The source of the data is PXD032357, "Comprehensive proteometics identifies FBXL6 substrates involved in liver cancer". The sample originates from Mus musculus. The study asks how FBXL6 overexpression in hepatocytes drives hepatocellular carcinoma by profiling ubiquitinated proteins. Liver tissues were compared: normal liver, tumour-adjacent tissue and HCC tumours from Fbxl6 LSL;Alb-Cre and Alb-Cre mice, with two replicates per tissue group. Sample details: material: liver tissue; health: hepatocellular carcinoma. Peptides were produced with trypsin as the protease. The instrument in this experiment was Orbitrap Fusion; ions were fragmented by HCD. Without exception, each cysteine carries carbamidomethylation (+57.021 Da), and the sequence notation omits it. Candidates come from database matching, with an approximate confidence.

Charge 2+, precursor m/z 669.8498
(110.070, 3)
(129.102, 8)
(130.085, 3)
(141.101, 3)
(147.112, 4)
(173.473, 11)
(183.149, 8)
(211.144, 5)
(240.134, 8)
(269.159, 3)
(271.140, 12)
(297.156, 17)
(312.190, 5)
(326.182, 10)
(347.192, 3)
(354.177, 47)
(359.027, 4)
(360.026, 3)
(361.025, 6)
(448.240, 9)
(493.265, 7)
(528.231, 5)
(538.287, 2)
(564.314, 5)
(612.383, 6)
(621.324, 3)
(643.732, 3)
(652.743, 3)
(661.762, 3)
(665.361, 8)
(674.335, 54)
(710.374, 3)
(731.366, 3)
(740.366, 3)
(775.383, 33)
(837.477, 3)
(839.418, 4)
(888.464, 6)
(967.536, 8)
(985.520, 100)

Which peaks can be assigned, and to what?
147.112 [y1] | 347.192 [y3] | 448.240 [y4] | 674.335 [y6] | 775.383 [y7] | 888.464 [y8] | 985.520 [y9] | 493.265 [y9^2] | 354.177 [b2] | 564.314 [b4] | 665.361 [b5] | 129.102 [y1-H2O] | 130.085 [y1-NH3] | 326.182 [a2] | 183.149 [internal-PI-CO] | 211.144 [internal-PI] | 312.190 [internal-PIT] | 528.231 [internal-PETAE] | 538.287 [internal-PITPE]

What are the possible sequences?
[-17.0265]-QK[+114.0429]PITPETAEK
Certainty: 0.99
Other contenders: none in contention

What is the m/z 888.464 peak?
Ion: y8. m/z: 888.464. Corresponds to the last 8 residues (ITPETAEK), charge 1+.

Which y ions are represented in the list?
y1, y3, y4, y6, y7, y8 and y9.

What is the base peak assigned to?
Ion: y9. m/z: 985.520. Corresponds to the last 9 residues (PITPETAEK), charge 1+.

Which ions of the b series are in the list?
b2, b4 and b5.